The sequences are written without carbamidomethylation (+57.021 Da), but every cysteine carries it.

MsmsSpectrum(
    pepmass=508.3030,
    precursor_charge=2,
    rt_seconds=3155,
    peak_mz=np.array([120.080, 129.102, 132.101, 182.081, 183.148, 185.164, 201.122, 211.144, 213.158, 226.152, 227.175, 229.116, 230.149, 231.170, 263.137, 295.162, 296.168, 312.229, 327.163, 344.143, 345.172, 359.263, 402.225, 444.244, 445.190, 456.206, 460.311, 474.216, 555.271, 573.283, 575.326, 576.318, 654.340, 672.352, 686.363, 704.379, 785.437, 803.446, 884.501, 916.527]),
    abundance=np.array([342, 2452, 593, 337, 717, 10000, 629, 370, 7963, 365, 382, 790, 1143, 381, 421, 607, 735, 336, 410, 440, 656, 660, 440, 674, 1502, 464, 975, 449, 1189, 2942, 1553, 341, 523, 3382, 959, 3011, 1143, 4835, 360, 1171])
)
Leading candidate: VLVEDTKVL - confident
Chemical formula: C46H82N10O15 | Calculated mass: 1014.5961 Da | Matched intensity: 70% | Backbone bonds with an ion: 7 of 8 | Protein's organism: Homo sapiens
What each peak is: {"132.10": "y1", "231.17": "y2", "359.26": "y3", "460.31": "y4", "704.38": "y6", "803.45": "y7", "402.23": "y7^2", "916.53": "y8", "213.16": "b2", "312.23": "b3", "785.44": "b7", "884.50": "b8", "686.36": "y6-H2O", "185.16": "a2", "201.12": "int VE-CO", "229.12": "int VE", "230.15": "int TK", "327.16": "int DTK-H2O", "344.14": "int VED", "345.17": "int DTK", "444.24": "int DTKV", "445.19": "int VEDT", "474.22": "int EDTK"}

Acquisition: Sample origin: Homo sapiens. Fragmentation method: HCD.